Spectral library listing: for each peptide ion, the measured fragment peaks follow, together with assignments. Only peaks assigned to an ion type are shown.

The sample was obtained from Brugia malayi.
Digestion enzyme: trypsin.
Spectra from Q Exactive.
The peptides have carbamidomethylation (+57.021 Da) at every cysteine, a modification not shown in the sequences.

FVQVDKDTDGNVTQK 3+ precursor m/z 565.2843
1) 101.071/170 (immonium Q)
2) 120.080/999 (immonium F)
3) 129.102/308 (y1-H2O)
4) 130.086/96 (y1-NH3)
5) 138.091/20 (y2^2)
6) 147.112/91 (y1)
7) 172.071/33 (internal-GN)
8) 173.128/60 (internal-VT-CO)
9) 183.112/128 (internal-VT-H2O)
10) 187.107/25 (internal-VD-CO)
11) 199.070/27 (internal-DT-H2O)
12) 200.139/97 (internal-VQ-CO)
13) 201.123/51 (internal-VT)
14) 215.101/29 (internal-VD)
15) 217.081/28 (internal-DT)
16) 219.148/477 (a2)
17) 228.133/80 (internal-VQ)
18) 230.113/25 (internal-TQ)
19) 244.128/35 (internal-DK)
20) 247.143/121 (b2)
21) 257.160/48 (y2-H2O)
22) 258.144/81 (y2-NH3)
23) 275.170/34 (y2)
24) 375.201/52 (b3)
25) 376.218/97 (y3)
26) 475.286/20 (y4)
27) 483.237/22 (y13^3)
28) 483.569/22 (y13^3 13C)
29) 610.786/83 (y11^2)
30) 646.349/61 (y6)
31) 660.323/124 (y12^2)
32) 715.345/93 (y13-H2O^2)
33) 715.841/222 (y13-NH3^2)
34) 724.352/301 (y13^2)
35) 761.375/30 (y7)
36) 773.882/68 (y14^2)
37) 862.422/39 (y8)
38) 977.445/38 (y9)
39) 1220.567/21 (y11)
Confidence in the match: 0.99

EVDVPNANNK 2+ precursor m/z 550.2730
1) 102.055/99 (a1)
2) 129.102/220 (y1-H2O)
3) 130.087/62 (y1-NH3)
4) 147.113/71 (y1)
5) 186.088/124 (internal-NA)
6) 201.124/573 (a2)
7) 211.107/381 (b2-H2O)
8) 212.103/186 (internal-PN)
9) 229.119/88 (b2)
10) 283.140/120 (internal-PNA)
11) 326.134/260 (b3-H2O)
12) 344.146/131 (b3)
13) 446.236/84 (y4)
14) 560.278/84 (y5)
15) 657.332/999 (y6)
16) 871.423/225 (y8)
Confidence in the match: 0.99